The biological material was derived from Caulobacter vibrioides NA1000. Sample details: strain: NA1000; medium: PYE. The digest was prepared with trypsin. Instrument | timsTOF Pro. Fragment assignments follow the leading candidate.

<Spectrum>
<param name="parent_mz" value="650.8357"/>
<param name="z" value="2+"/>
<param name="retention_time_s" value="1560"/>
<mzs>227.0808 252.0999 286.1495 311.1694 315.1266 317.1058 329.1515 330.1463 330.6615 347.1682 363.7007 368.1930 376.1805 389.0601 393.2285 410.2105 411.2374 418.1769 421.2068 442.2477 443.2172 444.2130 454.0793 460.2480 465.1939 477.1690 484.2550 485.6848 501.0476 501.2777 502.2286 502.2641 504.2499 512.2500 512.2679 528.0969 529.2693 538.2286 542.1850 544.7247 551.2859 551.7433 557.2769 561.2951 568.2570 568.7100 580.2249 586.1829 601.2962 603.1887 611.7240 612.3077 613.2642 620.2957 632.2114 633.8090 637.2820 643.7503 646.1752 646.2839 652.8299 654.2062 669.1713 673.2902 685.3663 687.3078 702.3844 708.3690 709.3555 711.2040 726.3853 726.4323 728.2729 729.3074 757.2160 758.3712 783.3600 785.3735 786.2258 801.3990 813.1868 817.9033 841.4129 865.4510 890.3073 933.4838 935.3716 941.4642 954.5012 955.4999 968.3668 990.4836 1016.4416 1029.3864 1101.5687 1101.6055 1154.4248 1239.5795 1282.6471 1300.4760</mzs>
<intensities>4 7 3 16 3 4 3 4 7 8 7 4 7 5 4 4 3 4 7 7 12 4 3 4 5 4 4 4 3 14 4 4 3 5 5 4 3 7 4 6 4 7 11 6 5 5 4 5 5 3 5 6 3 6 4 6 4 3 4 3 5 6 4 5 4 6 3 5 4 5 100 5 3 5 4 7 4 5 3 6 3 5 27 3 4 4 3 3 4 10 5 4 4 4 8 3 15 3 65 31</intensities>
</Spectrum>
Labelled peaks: 330.1463 -> b3-NH3 | 347.1682 -> b3 | 363.7007 -> y7²⁺ | 421.2068 -> y8²⁺ | 442.2477 -> b4-H2O | 460.2480 -> b4 | 484.2550 -> y5-NH3 | 501.2777 -> y5 | 551.2859 -> y10²⁺ | 557.2769 -> b5-H2O | 612.3077 -> y6-NH3 | 708.3690 -> y7-H2O | 709.3555 -> y7-NH3 | 726.3853 -> y7 | 783.3600 -> b7-NH3 | 841.4129 -> y8 | 954.5012 -> y9 | 1101.5687 -> y10
Top candidate: QAFIDPQGPTAR (confidence 75%); or something unlisted (confidence 25%)
Neutral mass: 1299.657 Da